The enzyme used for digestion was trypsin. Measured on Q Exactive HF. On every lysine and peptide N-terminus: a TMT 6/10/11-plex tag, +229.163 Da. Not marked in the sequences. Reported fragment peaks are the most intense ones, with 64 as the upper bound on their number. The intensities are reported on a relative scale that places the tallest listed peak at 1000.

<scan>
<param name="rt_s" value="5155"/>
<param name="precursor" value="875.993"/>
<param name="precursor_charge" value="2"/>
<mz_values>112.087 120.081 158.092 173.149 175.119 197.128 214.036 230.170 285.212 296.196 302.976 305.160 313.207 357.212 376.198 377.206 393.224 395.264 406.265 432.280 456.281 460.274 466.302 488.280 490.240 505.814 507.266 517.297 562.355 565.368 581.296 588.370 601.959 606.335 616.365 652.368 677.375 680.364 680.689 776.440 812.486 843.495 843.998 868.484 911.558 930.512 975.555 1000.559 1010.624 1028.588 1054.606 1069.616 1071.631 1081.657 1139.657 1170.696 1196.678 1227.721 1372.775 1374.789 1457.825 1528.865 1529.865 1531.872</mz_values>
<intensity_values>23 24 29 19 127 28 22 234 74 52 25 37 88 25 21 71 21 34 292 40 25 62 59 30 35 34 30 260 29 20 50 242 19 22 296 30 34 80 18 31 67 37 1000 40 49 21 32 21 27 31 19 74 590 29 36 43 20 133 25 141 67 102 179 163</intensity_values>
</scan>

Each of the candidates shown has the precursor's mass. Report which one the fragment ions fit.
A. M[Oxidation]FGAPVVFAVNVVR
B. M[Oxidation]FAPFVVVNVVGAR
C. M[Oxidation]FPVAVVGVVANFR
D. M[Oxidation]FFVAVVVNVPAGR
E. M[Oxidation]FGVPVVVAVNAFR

The answer is E.

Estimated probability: 99%
Fragment ions: 112.087 imm(R-NH3); 120.081 imm(F); 158.092 y1-NH3; 175.119 y1; 230.170 whole tag; 296.196 internal-VPV; 305.160 y2-NH3; 376.198 y3-NH3; 377.206 b1; 393.224 y3; 395.264 internal-VPVV; 460.274 b2-CH4SO; 466.302 internal-PVVVA; 490.240 y4-NH3; 507.266 y4; 517.297 b3-CH4SO; 565.368 internal-PVVVAV; 581.296 b3; 606.335 y5; 616.365 b4-CH4SO; 652.368 a4; 677.375 y6; 680.364 b4; 776.440 y7; 812.486 b6-CH4SO; 843.998 parent-CH4SO(2+); 911.558 b7-CH4SO; 975.555 b7; 1010.624 b8-CH4SO; 1054.606 y10-NH3; 1071.631 y10; 1081.657 b9-CH4SO; 1170.696 y11; 1227.721 y12; 1374.789 y13